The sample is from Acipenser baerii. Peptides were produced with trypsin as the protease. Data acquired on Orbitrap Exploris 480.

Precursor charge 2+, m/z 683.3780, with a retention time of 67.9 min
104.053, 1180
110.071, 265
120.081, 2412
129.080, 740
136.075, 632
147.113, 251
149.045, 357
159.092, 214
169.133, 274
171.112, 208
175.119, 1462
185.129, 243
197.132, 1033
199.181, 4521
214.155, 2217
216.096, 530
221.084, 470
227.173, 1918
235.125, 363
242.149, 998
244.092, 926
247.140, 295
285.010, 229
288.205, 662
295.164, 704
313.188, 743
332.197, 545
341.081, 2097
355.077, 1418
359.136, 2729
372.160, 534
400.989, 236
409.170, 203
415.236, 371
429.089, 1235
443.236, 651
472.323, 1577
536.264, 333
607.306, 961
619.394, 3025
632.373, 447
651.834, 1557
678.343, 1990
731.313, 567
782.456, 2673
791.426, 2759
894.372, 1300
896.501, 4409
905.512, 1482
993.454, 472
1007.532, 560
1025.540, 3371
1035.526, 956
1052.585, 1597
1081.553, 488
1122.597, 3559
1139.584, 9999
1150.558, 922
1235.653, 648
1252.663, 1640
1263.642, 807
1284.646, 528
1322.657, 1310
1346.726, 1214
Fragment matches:
  175.119 y1
  288.205 y2
  472.323 y4
  619.394 y5
  782.456 y6
  896.501 y7
  1025.540 y8
  1139.584 y9
  1252.663 y10
  227.173 b2
  1007.532 b8
  1235.653 y10-NH3
  199.181 a2
  185.129 internal LA
  216.096 internal NE-CO
  244.092 internal NE
  332.197 internal FLA
  120.081 immonium F
  136.075 immonium Y
Leading candidate: ILNENYFLALR
ID confidence: 99%
Elemental formula: C64H100N16O17; Calculated mass: 1364.7452 Da; Precursor mass error: -2.8 ppm; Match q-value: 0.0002; Stretches of unproven order: none